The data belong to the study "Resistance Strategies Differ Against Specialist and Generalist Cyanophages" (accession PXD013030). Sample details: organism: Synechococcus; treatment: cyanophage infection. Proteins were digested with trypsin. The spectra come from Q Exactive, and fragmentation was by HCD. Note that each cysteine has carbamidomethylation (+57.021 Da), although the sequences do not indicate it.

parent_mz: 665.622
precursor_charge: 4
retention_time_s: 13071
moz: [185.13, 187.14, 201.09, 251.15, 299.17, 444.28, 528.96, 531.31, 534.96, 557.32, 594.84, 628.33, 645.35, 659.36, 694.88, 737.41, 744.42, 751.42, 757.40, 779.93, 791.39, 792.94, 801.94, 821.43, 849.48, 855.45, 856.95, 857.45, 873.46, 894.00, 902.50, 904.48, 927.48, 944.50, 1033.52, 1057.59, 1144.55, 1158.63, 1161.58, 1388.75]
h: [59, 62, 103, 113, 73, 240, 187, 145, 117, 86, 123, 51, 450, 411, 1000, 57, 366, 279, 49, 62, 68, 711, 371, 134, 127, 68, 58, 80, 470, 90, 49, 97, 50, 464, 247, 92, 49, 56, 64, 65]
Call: IHELRPLTLDEALTLAEVNSPSLK
How sure: 99%
Alternatives: n/a
Modified residues: none | Molecular formula: C118H199N31O38 | Calculated monoisotopic mass: 2658.4592 Da | Bond coverage: 12 of 23 | Neutral mass: 2658.459 Da
Assignments:
185.13 → internal AL
201.09 → internal EA
251.15 → b2
444.28 → y4
531.31 → y5
534.96 → b14+++
594.84 → b10++
628.33 → y6-NH3
645.35 → y6
659.36 → b11++
694.88 → b12++
744.42 → y7
751.42 → b13++
792.94 → b14-H2O++
801.94 → b14++
855.45 → y8-H2O
873.46 → y8
894.00 → b16++
944.50 → y9
1057.59 → y10
1158.63 → y11
1388.75 → b12